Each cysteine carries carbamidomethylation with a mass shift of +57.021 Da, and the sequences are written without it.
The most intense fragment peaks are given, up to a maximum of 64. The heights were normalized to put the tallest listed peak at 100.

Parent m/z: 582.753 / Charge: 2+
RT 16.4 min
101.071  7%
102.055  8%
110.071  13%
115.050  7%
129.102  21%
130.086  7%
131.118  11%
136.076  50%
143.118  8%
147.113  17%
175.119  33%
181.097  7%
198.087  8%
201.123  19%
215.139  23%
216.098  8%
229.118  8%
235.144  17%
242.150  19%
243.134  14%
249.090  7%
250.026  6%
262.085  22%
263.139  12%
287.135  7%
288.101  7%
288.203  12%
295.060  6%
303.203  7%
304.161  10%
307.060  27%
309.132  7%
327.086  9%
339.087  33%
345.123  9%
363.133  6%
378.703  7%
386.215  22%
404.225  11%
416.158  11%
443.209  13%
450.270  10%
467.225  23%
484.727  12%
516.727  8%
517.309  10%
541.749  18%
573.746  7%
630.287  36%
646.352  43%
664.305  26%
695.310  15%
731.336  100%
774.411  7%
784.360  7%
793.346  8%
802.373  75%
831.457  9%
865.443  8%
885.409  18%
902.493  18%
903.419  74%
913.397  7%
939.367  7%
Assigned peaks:
175.119 y1
304.161 y2
467.225 y3
630.287 y4
731.336 y5
802.373 y6
903.419 y7
115.050 b2
262.085 b3
363.133 b4
287.135 y2-NH3
784.360 y6-H2O
885.409 y7-H2O
443.209 y7-H2O++
516.727 y8-H2O++
198.087 b3-CH4SO
345.123 b4-H2O
416.158 b5-H2O
573.746 p-H2O++
249.090 int(M[+15.9949]T)
102.055 Imm-E
136.076 Imm-Y
Proposed peptide: GGM[+15.9949]TATYYER
Estimated confidence: 0.99
Mods: oxidation on M3; Molecular formula: C49H73N13O18S; Intensity explained: 49%; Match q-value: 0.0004; Precursor neutral mass: 1163.491 Da; Residues whose order the peaks leave open: none

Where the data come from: Digestion of the proteins employed trypsin. Mass spectrometer Orbitrap Exploris 480, fragmentation HCD.